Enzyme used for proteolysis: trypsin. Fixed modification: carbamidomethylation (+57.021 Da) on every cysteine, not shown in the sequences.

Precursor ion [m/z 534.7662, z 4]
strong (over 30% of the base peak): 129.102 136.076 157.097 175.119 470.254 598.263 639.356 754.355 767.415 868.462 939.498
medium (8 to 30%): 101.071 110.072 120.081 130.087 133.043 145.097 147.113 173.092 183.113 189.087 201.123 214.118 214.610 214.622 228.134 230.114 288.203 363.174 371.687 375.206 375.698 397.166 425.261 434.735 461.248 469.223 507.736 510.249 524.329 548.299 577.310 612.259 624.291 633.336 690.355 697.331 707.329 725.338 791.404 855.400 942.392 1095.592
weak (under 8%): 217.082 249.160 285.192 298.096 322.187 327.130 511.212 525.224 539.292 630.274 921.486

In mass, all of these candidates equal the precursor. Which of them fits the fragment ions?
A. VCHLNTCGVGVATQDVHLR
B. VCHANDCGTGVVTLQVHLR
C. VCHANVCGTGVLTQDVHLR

Option A. Match counts for b and y ions: 18 for A, 5 for B and 9 for C.

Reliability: 99%
Fragment assignments: 129.10 = int. GV-CO | 939.50 = y8 | 639.36 = y5 | 868.46 = y7 | 767.42 = y6 | 157.10 = int. GV | 470.25 = y8++ | 175.12 = y1 | 524.33 = y4 | 942.39 = b8 | 425.26 = y3 | 434.74 = y7++ | 133.04 = C(cam) immonium | 548.30 = y10++ | 461.25 = y8-H2O++ | 397.17 = b3 | 110.07 = H immonium | 288.20 = y2 | 230.11 = int. TQ | 375.70 = y6-NH3++ | 510.25 = b4 | 101.07 = Q immonium | 145.10 = int. AT-CO | 624.29 = b5 | 363.17 = b6++ | 1095.59 = y10 | 228.13 = int. LN | 707.33 = b6-H2O | 214.12 = int. GVG | 725.34 = b6 | 173.09 = int. AT | 375.21 = y6-H2O++ | 539.29 = y10-H2O++ | 921.49 = y8-H2O | 298.10 = int. CH | 525.22 = int. CHLN